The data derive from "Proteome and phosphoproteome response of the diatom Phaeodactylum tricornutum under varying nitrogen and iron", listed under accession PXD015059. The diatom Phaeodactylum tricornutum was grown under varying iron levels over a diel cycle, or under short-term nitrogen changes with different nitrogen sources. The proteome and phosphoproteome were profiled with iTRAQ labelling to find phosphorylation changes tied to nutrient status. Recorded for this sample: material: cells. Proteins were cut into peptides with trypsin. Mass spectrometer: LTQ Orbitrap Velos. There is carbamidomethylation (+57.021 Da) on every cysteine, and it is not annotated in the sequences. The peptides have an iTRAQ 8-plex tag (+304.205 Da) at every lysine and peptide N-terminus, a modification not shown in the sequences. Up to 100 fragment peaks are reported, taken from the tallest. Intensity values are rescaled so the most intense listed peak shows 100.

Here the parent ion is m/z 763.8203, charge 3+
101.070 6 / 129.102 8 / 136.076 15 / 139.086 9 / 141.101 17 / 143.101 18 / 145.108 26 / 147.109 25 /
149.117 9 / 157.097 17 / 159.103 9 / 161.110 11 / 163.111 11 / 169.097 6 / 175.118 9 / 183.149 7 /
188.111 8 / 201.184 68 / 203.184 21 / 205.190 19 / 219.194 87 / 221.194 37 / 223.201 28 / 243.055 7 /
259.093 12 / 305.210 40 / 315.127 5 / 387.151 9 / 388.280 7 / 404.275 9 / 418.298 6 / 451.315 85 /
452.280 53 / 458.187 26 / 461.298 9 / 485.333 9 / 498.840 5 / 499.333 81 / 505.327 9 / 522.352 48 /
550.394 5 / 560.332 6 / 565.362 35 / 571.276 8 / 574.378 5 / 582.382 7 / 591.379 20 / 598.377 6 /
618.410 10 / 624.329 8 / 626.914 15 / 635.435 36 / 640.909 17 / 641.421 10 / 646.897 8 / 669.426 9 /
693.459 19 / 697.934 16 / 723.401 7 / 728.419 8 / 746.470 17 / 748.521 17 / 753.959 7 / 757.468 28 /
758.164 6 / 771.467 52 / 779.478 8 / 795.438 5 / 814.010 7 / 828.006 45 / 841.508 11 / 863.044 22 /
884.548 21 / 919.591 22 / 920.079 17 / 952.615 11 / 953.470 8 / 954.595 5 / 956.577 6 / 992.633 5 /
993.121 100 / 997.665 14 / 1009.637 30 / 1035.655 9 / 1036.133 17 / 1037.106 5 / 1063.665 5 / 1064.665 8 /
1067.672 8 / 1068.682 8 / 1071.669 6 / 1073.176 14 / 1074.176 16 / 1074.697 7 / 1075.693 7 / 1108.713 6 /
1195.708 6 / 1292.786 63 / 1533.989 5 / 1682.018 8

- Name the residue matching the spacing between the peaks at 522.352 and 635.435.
  The spacing comes out at 113.083. That corresponds to leucine or isoleucine (L/I), residue mass 113.084.

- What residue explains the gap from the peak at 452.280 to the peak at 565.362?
  The gap amounts to 113.082; the matching residue is leucine or isoleucine (L/I) at residue mass 113.084.

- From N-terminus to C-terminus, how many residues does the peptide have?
  Residues: 13.

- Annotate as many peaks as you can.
  129.102 is VG-28 internal, 157.097 is VG internal, 305.210 is intact tag, 451.315 is y(1), 452.280 is b(1), 499.333 is b(3)^2, 505.327 is y(7)^2, 522.352 is y(2), 565.362 is b(2), 582.382 is b(5)-18^2, 591.379 is b(5)^2, 598.377 is y(9)^2, 618.410 is y(3)-17, 635.435 is y(3), 640.909 is b(6)^2, 646.897 is y(10)^2, 669.426 is b(7)^2, 697.934 is b(8)^2, 748.521 is y(4), 771.467 is b(9)^2, 828.006 is b(10)^2, 863.044 is y(11)^2, 884.548 is b(11)^2, 919.591 is y(12)^2, 920.079 is b(12)^2, 952.615 is y(6), 997.665 is b(3), 1009.637 is y(7), 1108.713 is y(8), 1292.786 is y(10)

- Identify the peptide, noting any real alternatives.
  * FLKPSVGGFLLAK - 99%

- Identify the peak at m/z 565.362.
  m/z 565.362 is b(2): the first 2 residues (FL), charge 1+.

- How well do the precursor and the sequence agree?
  Computed m/z 763.8202, giving +0.1 ppm error.